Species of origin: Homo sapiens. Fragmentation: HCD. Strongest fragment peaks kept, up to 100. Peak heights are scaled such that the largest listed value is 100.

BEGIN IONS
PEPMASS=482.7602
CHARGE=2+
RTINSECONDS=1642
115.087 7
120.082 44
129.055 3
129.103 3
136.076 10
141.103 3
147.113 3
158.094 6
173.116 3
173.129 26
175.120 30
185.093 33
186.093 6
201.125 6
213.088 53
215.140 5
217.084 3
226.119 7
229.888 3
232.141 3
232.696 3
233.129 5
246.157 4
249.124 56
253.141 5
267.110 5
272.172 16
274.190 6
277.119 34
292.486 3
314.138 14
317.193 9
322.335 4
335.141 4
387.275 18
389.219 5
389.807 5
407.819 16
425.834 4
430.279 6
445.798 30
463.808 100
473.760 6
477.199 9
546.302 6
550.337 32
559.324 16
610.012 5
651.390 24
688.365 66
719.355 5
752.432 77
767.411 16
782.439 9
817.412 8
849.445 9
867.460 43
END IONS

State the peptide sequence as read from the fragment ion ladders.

A precursor at m/z 482.7602 with charge 2+ means a neutral mass of 963.506 Da.

y ions, from the C-terminus, starting at water plus a proton (19.018):
y1 175.120: +156.102 = R
y2 274.190: +99.070 = V
y3 387.275: +113.085 = L/I
y4 550.337: +163.062 = Y
y5 651.390: +101.053 = T
y6 752.432: +101.042 = T
y7 867.460: +115.028 = D
Intact peptide (MH+) less the final y ion: 97.05 = P

b series (read from the N-terminus; start 1.007, a proton):
b2 213.088: +212.081 = tentatively D + P, order unknown
b3 314.138: +101.050 = T

Peptide matched to the spectrum: PDTTYIVR, computed mass 963.503 Da. The masses do not tell L from I, so that choice is not read from the ladders.

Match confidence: high, 99%
Matched peaks:
752.432: y6
213.088: b2
867.460: y7
185.093: a2
550.337: y4
175.120: y1
651.390: y5
387.275: y3
314.138: b3
136.076: Imm-Y
317.193: y5-H2O(2+)
849.445: y7-H2O
274.190: y2
473.760: precursor-H2O(2+)
158.094: y1-NH3